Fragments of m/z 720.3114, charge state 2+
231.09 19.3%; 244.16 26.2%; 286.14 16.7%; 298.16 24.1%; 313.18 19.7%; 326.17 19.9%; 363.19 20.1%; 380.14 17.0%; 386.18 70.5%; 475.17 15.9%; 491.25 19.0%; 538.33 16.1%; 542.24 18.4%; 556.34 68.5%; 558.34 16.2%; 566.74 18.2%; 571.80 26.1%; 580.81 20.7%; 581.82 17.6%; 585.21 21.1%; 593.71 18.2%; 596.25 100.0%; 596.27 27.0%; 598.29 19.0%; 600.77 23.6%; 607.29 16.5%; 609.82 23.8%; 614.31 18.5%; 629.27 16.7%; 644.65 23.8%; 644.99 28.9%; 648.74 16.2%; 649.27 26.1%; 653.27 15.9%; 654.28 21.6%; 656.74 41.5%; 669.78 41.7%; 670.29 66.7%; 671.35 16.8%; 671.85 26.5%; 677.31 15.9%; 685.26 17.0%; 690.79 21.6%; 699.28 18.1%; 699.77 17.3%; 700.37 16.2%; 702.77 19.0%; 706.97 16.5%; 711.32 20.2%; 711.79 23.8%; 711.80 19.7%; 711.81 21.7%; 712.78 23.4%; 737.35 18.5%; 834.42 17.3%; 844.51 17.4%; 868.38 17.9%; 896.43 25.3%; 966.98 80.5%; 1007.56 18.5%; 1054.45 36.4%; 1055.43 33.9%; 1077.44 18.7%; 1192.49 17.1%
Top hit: TFHADMC[+57.0215]TLSEK (prob. 0.99)
Molecular formula: C60H94N16O21S2 | Share of listed intensity explained: 25% | Bond coverage: 6 of 11 | Peptide ends: one end was not made by the enzyme | Order not shown by the fragments: A4-D5, C7-L9, S10-K12
Annotated peaks:
231.09 19.3% [n/a]; 244.16 26.2% [n/a]; 286.14 16.7% [n/a]; 298.16 24.1% [n/a]; 313.18 19.7% [n/a]; 326.17 19.9% [n/a]; 363.19 20.1% [y3]; 380.14 17.0% [n/a]; 386.18 70.5% [b3]; 475.17 15.9% [n/a]; 491.25 19.0% [n/a]; 538.33 16.1% [n/a]; 542.24 18.4% [n/a]; 556.34 68.5% [n/a]; 558.34 16.2% [n/a]; 566.74 18.2% [n/a]; 571.80 26.1% [n/a]; 580.81 20.7% [n/a]; 581.82 17.6% [n/a]; 585.21 21.1% [n/a]; 593.71 18.2% [n/a]; 596.25 100.0% [y10²⁺]; 596.27 27.0% [n/a]; 598.29 19.0% [n/a]; 600.77 23.6% [n/a]; 607.29 16.5% [n/a]; 609.82 23.8% [n/a]; 614.31 18.5% [n/a]; 629.27 16.7% [n/a]; 644.65 23.8% [n/a]; 644.99 28.9% [n/a]; 648.74 16.2% [n/a]; 649.27 26.1% [n/a]; 653.27 15.9% [n/a]; 654.28 21.6% [n/a]; 656.74 41.5% [n/a]; 669.78 41.7% [y11²⁺]; 670.29 66.7% [n/a]; 671.35 16.8% [n/a]; 671.85 26.5% [n/a]; 677.31 15.9% [n/a]; 685.26 17.0% [b6-H2O]; 690.79 21.6% [n/a]; 699.28 18.1% [n/a]; 699.77 17.3% [n/a]; 700.37 16.2% [n/a]; 702.77 19.0% [n/a]; 706.97 16.5% [n/a]; 711.32 20.2% [precursor-H2O²⁺]; 711.79 23.8% [n/a]; 711.80 19.7% [precursor-NH3²⁺]; 711.81 21.7% [precursor-H2O²⁺+i]; 712.78 23.4% [n/a]; 737.35 18.5% [y6]; 834.42 17.3% [n/a]; 844.51 17.4% [n/a]; 868.38 17.9% [y7]; 896.43 25.3% [n/a]; 966.98 80.5% [n/a]; 1007.56 18.5% [n/a]; 1054.45 36.4% [y9]; 1055.43 33.9% [n/a]; 1077.44 18.7% [b9]; 1192.49 17.1% [n/a]

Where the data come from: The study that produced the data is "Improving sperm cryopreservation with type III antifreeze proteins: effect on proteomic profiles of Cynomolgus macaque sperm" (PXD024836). Recorded for this sample: organism: Macaca fascicularis; material: sperm. The digesting enzyme was trypsin. Instrument used: timsTOF Pro.